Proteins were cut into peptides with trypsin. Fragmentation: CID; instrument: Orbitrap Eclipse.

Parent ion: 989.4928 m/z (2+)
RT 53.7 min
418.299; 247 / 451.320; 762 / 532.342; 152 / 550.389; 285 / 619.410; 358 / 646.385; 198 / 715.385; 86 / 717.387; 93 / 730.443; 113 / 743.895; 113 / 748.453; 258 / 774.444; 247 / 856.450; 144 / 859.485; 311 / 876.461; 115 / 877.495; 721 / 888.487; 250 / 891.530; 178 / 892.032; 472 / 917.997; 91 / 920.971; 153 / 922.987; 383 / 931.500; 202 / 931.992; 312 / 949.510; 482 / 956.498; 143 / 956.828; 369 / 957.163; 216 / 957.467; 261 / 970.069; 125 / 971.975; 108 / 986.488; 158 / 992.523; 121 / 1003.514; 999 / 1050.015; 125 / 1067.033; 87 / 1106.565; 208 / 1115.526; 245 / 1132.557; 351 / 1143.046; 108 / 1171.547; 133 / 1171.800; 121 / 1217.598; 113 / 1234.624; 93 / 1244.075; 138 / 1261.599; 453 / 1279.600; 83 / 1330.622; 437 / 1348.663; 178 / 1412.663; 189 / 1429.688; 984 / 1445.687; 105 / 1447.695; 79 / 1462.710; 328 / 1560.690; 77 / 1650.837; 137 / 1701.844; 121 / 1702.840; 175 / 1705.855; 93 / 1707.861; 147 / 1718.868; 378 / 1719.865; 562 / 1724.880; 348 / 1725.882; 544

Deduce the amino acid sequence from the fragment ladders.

Precursor m/z 989.4928, charge 2+, neutral mass 1976.971 Da.

y series, C-terminal residue first, counted from water plus a proton (19.018):
y1 451.320: +432.302 = K(+304.21)
y2 550.389: +99.069 = V
y3 717.387: +166.998 = S(+79.97)
y 1560.690: +843.303 = an unread stretch
From the end of the y ladder to the whole peptide (MH+): 417.29 = L/I with the terminal +304.21

For the b series, read from the N-terminus and start from a proton (1.007):
b1 418.299: +417.292 = L/I with the terminal +304.21
b2 532.342: +114.043 = N
b3 646.385: +114.043 = N
b4 774.444: +128.059 = Q
b5 888.487: +114.043 = N
b6 1003.514: +115.027 = D
b7 1132.557: +129.043 = E
b8 1261.599: +129.042 = E
From the last b ion to the whole peptide (MH+, less water): 698.37 = an unread stretch

The peptide in the match is [TMTpro]-LNNQNDEES[Phospho]VK[TMTpro], at 1976.970 Da by calculation. These steps cannot tell L from I.

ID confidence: confident, 99%
Annotated peaks: 451.320 = y1, 550.389 = y2, 717.387 = y3, 1560.690 = y10, 418.299 = b1, 532.342 = b2, 646.385 = b3, 774.444 = b4, 888.487 = b5, 1003.514 = b6, 1132.557 = b7, 1261.599 = b8, 619.410 = y3-H3PO4, 748.453 = y4-H3PO4, 877.495 = y5-H3PO4, 957.467 = y5-H2O, 992.523 = y6-H3PO4, 1106.565 = y7-H3PO4, 1234.624 = y8-H3PO4, 1348.663 = y9-H3PO4, 1462.710 = y10-H3PO4, 986.488 = b6-NH3, 1115.526 = b7-NH3, 1330.622 = b9-H3PO4, 1429.688 = b10-H3PO4